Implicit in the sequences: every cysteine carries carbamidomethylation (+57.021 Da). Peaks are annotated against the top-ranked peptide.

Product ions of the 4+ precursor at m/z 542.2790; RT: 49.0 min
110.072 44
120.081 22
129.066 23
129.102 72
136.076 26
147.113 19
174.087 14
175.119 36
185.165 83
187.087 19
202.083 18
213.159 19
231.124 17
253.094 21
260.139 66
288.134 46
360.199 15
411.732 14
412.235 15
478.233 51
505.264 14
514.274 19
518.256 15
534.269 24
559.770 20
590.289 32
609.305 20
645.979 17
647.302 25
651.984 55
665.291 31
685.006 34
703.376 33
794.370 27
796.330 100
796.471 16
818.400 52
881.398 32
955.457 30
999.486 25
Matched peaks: 110.072 Imm-H | 175.119 y1 | 185.165 a2 | 213.159 b2 | 360.199 y3 | 478.233 y8++ | 590.289 y5 | 651.984 y16+++ | 685.006 y17+++ | 703.376 y6 | 818.400 y7 | 955.457 y8
Suggested sequence: LVEENRDNIKHDLTEANR
Confidence: very likely
Other candidates: none close
PTMs: none
Elemental formula: C89H148N30O33
Intensity explained: 38%
Cleavages seen: 8 of 17
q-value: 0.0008
Protein: Rootletin-like coiled-coil domain-containing protein (DPMN_119769, A0A9D4GJU7)
Protein positions: 1075-1092
Neutral mass: 2165.087 Da
Residues the ladder does not order: E3-K10, T14-E15, A16-N17

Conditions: Sample species: Dreissena rostriformis bugensis. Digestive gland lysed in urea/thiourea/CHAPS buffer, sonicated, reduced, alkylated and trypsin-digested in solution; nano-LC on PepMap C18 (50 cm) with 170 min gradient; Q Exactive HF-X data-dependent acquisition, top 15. Conditions of this sample: material: digestive gland. The peptides come from proteins digested with trypsin. The instrument in this experiment was Q Exactive HF-X.